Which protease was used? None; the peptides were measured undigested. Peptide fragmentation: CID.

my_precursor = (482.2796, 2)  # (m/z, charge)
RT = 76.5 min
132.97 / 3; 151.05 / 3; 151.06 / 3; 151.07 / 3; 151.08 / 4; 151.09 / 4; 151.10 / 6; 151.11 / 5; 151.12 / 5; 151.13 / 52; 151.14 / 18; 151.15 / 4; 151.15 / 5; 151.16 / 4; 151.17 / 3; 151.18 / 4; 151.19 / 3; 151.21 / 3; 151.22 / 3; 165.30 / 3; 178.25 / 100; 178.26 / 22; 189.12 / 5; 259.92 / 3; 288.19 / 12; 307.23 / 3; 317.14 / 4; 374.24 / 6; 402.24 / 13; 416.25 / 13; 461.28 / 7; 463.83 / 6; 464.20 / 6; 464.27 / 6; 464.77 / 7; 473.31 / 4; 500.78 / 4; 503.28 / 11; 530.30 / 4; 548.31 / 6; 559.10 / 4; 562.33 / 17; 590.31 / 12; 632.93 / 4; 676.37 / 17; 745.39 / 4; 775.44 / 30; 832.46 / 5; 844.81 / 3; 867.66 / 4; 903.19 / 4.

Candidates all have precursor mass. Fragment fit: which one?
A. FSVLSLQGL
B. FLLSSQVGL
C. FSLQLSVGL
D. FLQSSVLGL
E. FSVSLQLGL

B

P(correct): 0.99
Fragment assignments: 189.12: y2; 288.19: y3; 374.24: b3; 416.25: y4; 461.28: b4; 503.28: y5; 530.30: b5-H2O; 548.31: b5; 590.31: y6; 676.37: b6; 775.44: b7; 832.46: b8